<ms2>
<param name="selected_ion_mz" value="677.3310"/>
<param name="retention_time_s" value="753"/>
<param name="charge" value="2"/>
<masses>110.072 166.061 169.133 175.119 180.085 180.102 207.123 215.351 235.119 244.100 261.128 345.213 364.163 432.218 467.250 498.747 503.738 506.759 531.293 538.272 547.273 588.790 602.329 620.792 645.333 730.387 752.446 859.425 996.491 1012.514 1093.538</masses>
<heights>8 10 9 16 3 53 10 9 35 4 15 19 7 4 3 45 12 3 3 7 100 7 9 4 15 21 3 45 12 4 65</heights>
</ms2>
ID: LM[+15.9949]PHEQAVQER (very high)
Calculated mass: 1352.6507 Da; Mass error: -2.4 ppm; Intensity explained: 76%; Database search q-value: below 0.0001; Protein: Cytochrome bc1 complex Rieske iron-sulfur subunit (qcrA, Q0RFJ3); Location: 176-186; Taxon: Frankia alni; Neutral mass: 1352.647 Da
Fragment ions:
- Imm-H, 110.07
- y1, 175.12
- PH-CO internal, 207.12
- PH internal, 235.12
- b2, 261.13
- PHE internal, 364.16
- y3, 432.22
- y8^2, 498.75
- y4, 531.29
- y9-H2O^2, 538.27
- y9^2, 547.27
- y10-CH4SO^2, 588.79
- y5, 602.33
- y10^2, 620.79
- p-CH4SO^2, 645.33
- y6, 730.39
- y7, 859.43
- y8, 996.49
- y9, 1093.54

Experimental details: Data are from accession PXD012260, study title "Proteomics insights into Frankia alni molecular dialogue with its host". The sample is from Frankia alni ACN14a. Enzyme: trypsin. What were the spectra measured on? Q Exactive.